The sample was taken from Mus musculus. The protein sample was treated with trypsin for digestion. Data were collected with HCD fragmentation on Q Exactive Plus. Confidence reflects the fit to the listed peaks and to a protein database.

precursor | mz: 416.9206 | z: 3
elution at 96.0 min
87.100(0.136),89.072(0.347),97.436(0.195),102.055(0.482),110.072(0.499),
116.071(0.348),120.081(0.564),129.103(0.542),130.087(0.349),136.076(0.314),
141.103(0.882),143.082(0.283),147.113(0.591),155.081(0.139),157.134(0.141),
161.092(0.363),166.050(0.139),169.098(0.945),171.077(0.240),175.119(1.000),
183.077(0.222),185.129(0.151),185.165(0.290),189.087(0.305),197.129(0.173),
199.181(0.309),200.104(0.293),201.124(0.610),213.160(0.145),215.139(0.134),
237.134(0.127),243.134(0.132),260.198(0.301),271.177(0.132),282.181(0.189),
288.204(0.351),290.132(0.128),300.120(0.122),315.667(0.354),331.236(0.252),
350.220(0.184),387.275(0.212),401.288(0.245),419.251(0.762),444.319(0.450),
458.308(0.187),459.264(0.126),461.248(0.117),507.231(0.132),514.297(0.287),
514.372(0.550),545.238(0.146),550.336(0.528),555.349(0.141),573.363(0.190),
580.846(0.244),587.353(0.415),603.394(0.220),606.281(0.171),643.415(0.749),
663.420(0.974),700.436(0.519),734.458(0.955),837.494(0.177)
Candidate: AQLVHLEALVR, 98%
PTMs: none
Molecular formula: C56H97N17O15
Calculated monoisotopic mass: 1247.7350 Da
Cleavages seen: 7 of 10
Source protein: LEK1 (Cenpf, Q155P7)
Taxon: Mus musculus
Precursor neutral mass: 1247.740 Da
Residues the ladder does not order: A1-Q2, L3-V4, L9-V10
Assignments:
* 102.06 = immonium E
* 110.07 = immonium H
* 175.12 = y1
* 183.08 = b2-17
* 200.10 = b2
* 350.22 = int. LVH
* 387.28 = y3
* 419.25 = y7^2
* 458.31 = y4
* 580.85 = y10-17^2
* 587.35 = y5
* 700.44 = y6
* 837.49 = y7